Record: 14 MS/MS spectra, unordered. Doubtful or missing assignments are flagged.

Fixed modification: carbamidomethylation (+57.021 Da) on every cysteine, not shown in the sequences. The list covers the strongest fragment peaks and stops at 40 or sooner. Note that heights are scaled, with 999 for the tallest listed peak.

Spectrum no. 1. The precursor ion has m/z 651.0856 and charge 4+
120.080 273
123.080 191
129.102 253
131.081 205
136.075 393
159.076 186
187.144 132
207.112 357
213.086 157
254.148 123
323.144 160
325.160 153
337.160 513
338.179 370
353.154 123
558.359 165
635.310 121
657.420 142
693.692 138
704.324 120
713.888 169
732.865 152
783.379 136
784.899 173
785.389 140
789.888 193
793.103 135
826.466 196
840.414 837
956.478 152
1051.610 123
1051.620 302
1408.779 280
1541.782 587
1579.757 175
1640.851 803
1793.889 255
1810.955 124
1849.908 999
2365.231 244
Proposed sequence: SAPDFTATAVVDGAFKEIKLSDYR, probability 90%
Molecular formula: C117H181N29O38 | Share of listed intensity explained: 33%
Fragment matches: 338.179 [y2], 713.888 [y12 2+], 1541.782 [y13], 1640.851 [y14], 1810.955 [y16], 159.076 [b2], 789.888 [b16 2+], 635.310 [y5-H2O], 131.081 [a2], 120.080 [imm. F], 136.075 [imm. Y]

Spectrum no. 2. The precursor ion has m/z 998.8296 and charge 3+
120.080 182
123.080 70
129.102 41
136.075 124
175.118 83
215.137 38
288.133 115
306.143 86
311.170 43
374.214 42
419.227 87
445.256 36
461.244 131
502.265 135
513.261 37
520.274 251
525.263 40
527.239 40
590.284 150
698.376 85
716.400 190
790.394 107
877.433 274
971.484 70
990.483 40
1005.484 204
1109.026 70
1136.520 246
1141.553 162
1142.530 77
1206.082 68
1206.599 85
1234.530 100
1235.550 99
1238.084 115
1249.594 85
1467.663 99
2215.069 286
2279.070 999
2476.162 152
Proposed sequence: ASFITPVPGGVGPM(ox)TVAM(ox)LMQSTVESAQR, probability 90%
Molecular formula: C128H212N34O42S3 | Share of listed intensity explained: 72%
Fragment matches: 175.118 [y1], 374.214 [y3], 461.244 [y4], 590.284 [y5], 790.394 [y7], 877.433 [y8], 1005.484 [y9], 1136.520 [y10], 2279.070 [y22], 1238.084 [y24 2+], 306.143 [b3], 419.227 [b4], 520.274 [b5], 716.400 [b7], 2215.069 [y22-CH4SO], 288.133 [b3-H2O], 502.265 [b5-H2O], 698.376 [b7-H2O], 215.137 [internal IT], 311.170 [internal VPGG], 120.080 [imm. F]

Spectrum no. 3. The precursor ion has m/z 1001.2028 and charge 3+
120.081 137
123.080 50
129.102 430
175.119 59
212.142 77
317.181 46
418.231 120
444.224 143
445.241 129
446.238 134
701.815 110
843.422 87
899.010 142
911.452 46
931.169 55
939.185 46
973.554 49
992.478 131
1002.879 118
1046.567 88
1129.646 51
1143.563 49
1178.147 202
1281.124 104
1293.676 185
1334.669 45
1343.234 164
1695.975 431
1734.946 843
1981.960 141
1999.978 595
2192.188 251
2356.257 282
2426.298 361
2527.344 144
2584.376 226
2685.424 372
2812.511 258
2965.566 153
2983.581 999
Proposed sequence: STKTGTAYTFFTPNNIKQVSDLISVLR, probability 90%
Molecular formula: C135H217N35O42 | Share of listed intensity explained: 36%
Fragment matches: 175.119 [y1], 1129.646 [y10], 1695.975 [y15], 899.010 [y16 2+], 2192.188 [y19], 1178.147 [y20 2+], 2426.298 [y21], 2527.344 [y22], 2584.376 [y23], 2685.424 [y24], 1343.234 [y24 2+], 317.181 [b3], 418.231 [b4], 911.452 [b9], 992.478 [b18-NH3 2+], 120.081 [imm. F]

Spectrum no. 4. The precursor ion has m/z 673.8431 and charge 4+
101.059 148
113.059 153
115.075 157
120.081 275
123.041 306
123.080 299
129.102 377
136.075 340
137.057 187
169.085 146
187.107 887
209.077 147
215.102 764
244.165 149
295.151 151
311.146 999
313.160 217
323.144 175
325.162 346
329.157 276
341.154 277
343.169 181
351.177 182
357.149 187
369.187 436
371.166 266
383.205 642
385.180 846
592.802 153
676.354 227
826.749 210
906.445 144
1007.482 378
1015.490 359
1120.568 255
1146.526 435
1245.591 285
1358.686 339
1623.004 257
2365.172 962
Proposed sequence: DVLPNNRQLYEMVLTYSFHQPK, probability 90%
Molecular formula: C122H186N32O35S | Share of listed intensity explained: 35%
Fragment matches: 244.165 [y2], 906.445 [y7], 1007.482 [y8], 1120.568 [y9], 2365.172 [y19], 826.749 [y20 3+], 215.102 [b2], 129.102 [y1-H2O], 187.107 [a2], 120.081 [imm. F], 136.075 [imm. Y]

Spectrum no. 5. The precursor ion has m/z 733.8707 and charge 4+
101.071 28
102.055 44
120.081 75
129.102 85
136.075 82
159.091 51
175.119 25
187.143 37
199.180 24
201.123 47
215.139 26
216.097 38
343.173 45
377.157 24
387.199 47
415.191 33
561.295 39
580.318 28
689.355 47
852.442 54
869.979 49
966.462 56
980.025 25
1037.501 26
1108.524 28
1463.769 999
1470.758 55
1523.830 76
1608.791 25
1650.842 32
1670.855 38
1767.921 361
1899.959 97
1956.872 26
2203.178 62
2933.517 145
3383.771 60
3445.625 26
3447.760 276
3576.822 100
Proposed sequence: YKSLCPETWPM(ox)WAGRPQDGVAVLVR, probability 45% or other, probability 55%
Fragment matches: 175.119 [y1], 1523.830 [y14], 1670.855 [y15], 1767.921 [y16], 101.071 [imm. Q], 102.055 [imm. E], 136.075 [imm. Y], 159.091 [imm. W]

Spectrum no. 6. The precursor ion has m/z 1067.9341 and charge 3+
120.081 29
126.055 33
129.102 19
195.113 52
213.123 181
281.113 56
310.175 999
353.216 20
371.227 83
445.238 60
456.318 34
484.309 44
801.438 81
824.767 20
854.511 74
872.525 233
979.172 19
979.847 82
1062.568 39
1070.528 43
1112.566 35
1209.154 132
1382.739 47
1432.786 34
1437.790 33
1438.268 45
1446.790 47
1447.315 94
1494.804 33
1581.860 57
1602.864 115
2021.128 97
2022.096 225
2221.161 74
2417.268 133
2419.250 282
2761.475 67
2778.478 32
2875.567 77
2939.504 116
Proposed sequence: LAAIQESGVERQVLLGDQIPKFTIATLPPP, probability 60% or other, probability 40%
Fragment matches: 213.123 [y2], 310.175 [y3], 1494.804 [b14], 2021.128 [b19], 1446.790 [b27 2+], 195.113 [y2-H2O], 2761.475 [b26-H2O], 2875.567 [b27-NH3], 1437.790 [b27-H2O 2+], 120.081 [imm. F]

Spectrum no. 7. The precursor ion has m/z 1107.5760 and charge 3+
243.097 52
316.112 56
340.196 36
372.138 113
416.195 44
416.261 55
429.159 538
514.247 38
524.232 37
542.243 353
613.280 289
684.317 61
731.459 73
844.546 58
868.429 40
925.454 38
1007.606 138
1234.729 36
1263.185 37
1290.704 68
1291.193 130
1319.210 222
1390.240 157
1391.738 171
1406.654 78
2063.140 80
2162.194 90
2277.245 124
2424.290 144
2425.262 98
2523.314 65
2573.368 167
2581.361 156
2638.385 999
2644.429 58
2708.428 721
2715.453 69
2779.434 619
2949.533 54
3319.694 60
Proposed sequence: (ac)-AEEGIAAGGVM(ox)DVNTALQEVLKTALIHDGLAR, probability 90%
Molecular formula: C142H238N40O49S | Share of listed intensity explained: 63%
Fragment matches: 416.261 [y4], 2063.140 [y19], 2162.194 [y20], 2277.245 [y21], 2424.290 [y22], 2523.314 [y23], 1290.704 [y24 2+], 1319.210 [y25 2+], 2708.428 [y26], 2779.434 [y27], 1390.240 [y27 2+], 2949.533 [y29], 243.097 [b2], 372.138 [b3], 429.159 [b4], 542.243 [b5], 613.280 [b6], 684.317 [b7], 2644.429 [y26-CH4SO], 2715.453 [y27-CH4SO], 524.232 [b5-H2O], 514.247 [a5], 316.112 [internal EEG]

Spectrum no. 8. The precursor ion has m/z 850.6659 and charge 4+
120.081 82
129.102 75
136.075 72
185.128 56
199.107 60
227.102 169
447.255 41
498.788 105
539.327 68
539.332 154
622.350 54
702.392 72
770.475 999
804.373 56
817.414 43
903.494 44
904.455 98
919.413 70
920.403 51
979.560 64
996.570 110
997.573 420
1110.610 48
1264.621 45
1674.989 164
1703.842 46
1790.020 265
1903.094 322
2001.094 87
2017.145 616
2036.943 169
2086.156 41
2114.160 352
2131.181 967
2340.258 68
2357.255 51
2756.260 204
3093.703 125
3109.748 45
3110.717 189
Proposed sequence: FLKSGDAAIVDM(ox)VPGKPMCVESFSDYPPLGR, probability 60% or other, probability 40%
Fragment matches: 539.332 [y5], 702.392 [y6], 817.414 [y7], 904.455 [y8], 2036.943 [y18], 903.494 [b9], 1264.621 [b12], 120.081 [imm. F], 136.075 [imm. Y]

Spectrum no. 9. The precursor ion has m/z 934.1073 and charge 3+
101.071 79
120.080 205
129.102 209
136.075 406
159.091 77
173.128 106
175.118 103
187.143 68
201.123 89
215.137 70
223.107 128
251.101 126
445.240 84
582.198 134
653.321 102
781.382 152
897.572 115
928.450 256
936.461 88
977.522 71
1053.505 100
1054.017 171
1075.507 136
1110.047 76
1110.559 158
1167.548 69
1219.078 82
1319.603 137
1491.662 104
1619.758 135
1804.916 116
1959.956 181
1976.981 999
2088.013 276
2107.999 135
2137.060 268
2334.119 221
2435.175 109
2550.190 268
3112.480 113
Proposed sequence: YSDTDIEPFLKNSSQFFQSYVER, probability 99%
Molecular formula: C127H182N30O42 | Share of listed intensity explained: 67%
Fragment matches: 175.118 [y1], 653.321 [y5], 781.382 [y6], 928.450 [y7], 1075.507 [y8], 1491.662 [y12], 1619.758 [y13], 1976.981 [y16], 1053.505 [y17 2+], 1110.047 [y18 2+], 2334.119 [y19], 1167.548 [y19 2+], 2435.175 [y20], 2550.190 [y21], 251.101 [b2], 582.198 [b5], 1959.956 [y16-NH3], 2088.013 [y17-H2O], 223.107 [a2], 101.071 [imm. Q], 120.080 [imm. F], 136.075 [imm. Y]

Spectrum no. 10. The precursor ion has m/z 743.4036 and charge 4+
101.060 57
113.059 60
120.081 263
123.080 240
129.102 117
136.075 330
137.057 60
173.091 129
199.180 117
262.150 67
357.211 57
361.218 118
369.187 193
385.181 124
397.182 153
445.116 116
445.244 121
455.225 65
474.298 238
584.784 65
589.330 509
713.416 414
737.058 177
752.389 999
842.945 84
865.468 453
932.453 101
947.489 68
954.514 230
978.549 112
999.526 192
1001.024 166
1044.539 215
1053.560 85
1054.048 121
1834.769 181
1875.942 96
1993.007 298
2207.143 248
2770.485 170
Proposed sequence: EAATQAHQILGSTIDKATGVLLYDLVSR, probability 90%
Molecular formula: C130H216N36O43 | Share of listed intensity explained: 56%
Fragment matches: 262.150 [y2], 361.218 [y3], 474.298 [y4], 589.330 [y5], 752.389 [y6], 865.468 [y7], 978.549 [y8], 954.514 [y18 2+], 2770.485 [y26], 947.489 [b19 2+], 1993.007 [b20], 1053.560 [b21 2+], 932.453 [b9-H2O], 1875.942 [b19-H2O], 1044.539 [b21-H2O 2+], 173.091 [a2], 357.211 [internal IDK], 136.075 [imm. Y]

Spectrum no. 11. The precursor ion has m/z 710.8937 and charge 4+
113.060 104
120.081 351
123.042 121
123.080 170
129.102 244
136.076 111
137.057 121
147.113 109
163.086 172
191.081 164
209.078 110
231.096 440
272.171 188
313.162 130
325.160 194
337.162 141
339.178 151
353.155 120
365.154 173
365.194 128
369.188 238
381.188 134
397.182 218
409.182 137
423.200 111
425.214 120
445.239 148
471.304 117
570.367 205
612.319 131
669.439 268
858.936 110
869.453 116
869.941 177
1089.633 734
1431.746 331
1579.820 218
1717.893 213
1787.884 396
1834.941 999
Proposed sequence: SILRVDGDALM(ox)KDVEEIATVVVAKPR, probability 60% or other, probability 40%
Fragment matches: 272.171 [y2], 471.304 [y4], 570.367 [y5], 669.439 [y6], 1787.884 [b16]

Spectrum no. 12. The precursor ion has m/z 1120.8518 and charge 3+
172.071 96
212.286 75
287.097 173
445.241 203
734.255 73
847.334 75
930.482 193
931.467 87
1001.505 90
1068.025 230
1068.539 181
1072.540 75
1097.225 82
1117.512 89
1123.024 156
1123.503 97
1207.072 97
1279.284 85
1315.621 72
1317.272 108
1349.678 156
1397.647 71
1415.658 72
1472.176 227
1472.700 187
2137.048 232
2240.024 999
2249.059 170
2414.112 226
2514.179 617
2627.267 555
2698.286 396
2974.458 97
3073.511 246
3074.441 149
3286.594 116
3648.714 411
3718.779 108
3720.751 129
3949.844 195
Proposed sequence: NGDMGGMALTYDPTAALQNGFYAAPYSIAHSR, probability 90%
Molecular formula: C147H218N40O47S2 | Share of listed intensity explained: 42%
Fragment matches: 930.482 [y8], 1001.505 [y9], 1072.540 [y10], 1068.025 [y20 2+], 1207.072 [y22 2+], 2514.179 [y23], 2627.267 [y24], 2698.286 [y25], 1349.678 [y25 2+], 1472.176 [y28 2+], 3074.441 [y29], 172.071 [b2], 287.097 [b3], 734.255 [b8], 847.334 [b9]

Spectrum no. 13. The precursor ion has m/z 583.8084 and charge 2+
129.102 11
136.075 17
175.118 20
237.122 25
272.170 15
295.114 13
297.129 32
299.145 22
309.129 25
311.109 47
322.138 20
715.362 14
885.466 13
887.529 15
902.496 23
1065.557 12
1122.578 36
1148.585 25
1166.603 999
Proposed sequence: TYGICGAIRR, probability 90%
Molecular formula: C49H83N17O14S | Share of listed intensity explained: 83%
Fragment matches: 175.118 [y1], 902.496 [y8], 1065.557 [y9], 322.138 [b3], 715.362 [y6-NH3], 885.466 [y8-NH3], 237.122 [a2], 1166.603 [prec], 136.075 [imm. Y]

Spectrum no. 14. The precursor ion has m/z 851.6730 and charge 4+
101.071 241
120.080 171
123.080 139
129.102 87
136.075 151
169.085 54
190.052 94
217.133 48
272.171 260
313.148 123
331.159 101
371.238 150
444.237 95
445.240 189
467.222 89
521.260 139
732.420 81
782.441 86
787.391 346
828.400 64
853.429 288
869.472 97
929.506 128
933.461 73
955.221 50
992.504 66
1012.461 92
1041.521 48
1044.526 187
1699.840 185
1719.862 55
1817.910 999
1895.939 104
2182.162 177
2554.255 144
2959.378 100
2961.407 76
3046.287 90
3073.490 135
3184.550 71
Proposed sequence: TTQLIEMLHADM(ox)SVPFPEGFVIANDVDNKR, probability 30% or TTQLIEM(ox)LHADMSVPFPEGFVIANDVDNKR, probability 30% or other, probability 40%
Fragment matches, assuming the first: 1044.526 [y9], 787.391 [y14 2+], 1817.910 [y16], 3073.490 [y27], 331.159 [b3], 444.237 [b4], 3184.550 [y28-NH3], 313.148 [b3-H2O], 101.071 [imm. Q], 120.080 [imm. F]

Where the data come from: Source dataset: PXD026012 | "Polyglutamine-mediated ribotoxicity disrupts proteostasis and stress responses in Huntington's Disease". The study's record names Homo sapiens and Mus musculus. The proteins had been digested by trypsin. Fragment m/z values are singly charged equivalents where a charge could be assigned, and as recorded otherwise.